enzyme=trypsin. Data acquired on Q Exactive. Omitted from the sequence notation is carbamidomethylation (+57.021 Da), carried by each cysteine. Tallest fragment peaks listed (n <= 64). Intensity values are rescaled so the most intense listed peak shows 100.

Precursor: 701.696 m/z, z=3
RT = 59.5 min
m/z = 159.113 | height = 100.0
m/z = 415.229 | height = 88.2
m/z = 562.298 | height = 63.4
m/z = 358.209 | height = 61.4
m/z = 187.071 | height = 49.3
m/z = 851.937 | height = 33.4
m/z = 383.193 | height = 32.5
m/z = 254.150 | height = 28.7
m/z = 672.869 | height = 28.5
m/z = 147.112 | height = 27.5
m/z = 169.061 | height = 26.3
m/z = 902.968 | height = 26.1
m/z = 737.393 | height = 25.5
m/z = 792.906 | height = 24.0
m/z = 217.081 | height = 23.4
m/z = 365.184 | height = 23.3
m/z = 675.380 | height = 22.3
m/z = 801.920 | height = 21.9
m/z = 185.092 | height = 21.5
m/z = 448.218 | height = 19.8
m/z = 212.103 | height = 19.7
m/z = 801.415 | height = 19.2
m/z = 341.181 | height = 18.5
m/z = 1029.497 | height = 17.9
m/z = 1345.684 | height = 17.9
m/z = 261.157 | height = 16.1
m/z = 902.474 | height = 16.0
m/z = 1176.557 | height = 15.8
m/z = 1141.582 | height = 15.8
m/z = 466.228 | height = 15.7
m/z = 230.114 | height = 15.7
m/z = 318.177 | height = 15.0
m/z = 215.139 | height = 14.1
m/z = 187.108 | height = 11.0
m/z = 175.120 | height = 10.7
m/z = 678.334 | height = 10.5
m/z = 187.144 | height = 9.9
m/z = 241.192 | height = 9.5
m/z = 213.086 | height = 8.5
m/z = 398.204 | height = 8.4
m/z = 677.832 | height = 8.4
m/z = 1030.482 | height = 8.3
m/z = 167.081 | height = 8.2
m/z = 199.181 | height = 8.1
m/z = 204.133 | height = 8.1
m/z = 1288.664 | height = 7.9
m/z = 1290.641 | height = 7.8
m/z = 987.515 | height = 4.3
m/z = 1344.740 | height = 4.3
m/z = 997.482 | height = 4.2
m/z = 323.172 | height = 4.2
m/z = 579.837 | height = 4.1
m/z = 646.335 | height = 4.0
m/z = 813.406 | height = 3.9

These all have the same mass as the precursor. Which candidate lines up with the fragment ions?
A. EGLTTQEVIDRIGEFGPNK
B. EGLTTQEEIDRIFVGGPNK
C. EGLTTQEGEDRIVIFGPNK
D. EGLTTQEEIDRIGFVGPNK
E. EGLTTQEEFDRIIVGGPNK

C, sequence EGLTTQEGEDRIVIFGPNK.

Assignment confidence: very high
Peak labels:
147.112	y1+
169.061	b2-H2O+
187.071	b2+
187.144	internal LT-CO
212.103	internal PN
215.139	internal LT
230.114	internal TQ
261.157	y2+
341.181	y3-NH3+
358.209	y3+
383.193	b4-H2O+
398.204	y4-NH3+
415.229	y4+
562.298	y5+
579.837	y10++
672.869	y12++
675.380	y6+
737.393	y13++
792.906	y14-NH3++
801.415	y14++
801.920	y14++ iso1
851.937	y15++
902.474	y16++
902.968	y16++ iso1
987.515	y18++
1344.740	y12+